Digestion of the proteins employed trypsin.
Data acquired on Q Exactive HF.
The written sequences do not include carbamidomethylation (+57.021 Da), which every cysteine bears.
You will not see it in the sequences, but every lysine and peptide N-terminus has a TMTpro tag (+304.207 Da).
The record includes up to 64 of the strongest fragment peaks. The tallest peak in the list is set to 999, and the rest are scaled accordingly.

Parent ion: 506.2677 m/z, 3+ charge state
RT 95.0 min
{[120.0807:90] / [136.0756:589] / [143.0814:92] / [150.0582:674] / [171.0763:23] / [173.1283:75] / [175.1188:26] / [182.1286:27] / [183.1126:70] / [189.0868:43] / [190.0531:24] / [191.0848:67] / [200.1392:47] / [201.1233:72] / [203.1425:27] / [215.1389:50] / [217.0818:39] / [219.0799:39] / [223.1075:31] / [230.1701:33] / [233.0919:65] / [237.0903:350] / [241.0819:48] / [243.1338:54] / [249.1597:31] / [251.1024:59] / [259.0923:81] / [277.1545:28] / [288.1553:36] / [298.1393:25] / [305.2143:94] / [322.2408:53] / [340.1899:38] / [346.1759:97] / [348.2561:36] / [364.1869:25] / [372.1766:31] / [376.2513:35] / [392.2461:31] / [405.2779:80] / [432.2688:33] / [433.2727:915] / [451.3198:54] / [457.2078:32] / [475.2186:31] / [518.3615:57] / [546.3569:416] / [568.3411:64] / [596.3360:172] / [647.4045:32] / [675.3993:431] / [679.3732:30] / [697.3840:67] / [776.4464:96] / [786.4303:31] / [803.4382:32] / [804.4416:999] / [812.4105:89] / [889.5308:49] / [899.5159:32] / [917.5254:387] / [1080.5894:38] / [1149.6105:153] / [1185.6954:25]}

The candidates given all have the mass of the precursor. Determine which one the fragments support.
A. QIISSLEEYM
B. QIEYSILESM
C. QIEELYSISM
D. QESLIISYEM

Answer: C

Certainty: 0.99
Fragment assignments: 804.4416 b4, 433.2727 b1, 150.0582 y1, 136.0756 immonium Y, 675.3993 b3, 546.3569 b2, 917.5254 b5, 237.0903 y2, 1149.6105 b7-H2O, 346.1759 internal LYS-H2O, 776.4464 a4, 305.2143 cleaved tag, 259.0923 internal EE, 405.2779 a1, 173.1283 internal SI-CO, 201.1233 internal SI, 183.1126 internal SI-H2O, 233.0919 internal YS-H2O, 251.1024 internal YS, 518.3615 a2, 243.1338 internal IE, 215.1389 internal IE-CO, 889.5308 a5, 241.0819 internal EE-H2O, 219.0799 y2-H2O, 1080.5894 b6, 288.1553 internal SIS, 647.4045 a3, 899.5159 b5-H2O, 249.1597 internal LY-CO, 223.1075 internal YS-CO, 786.4303 b4-H2O, 372.1766 internal IEE, 277.1545 internal LY, 364.1869 internal LYS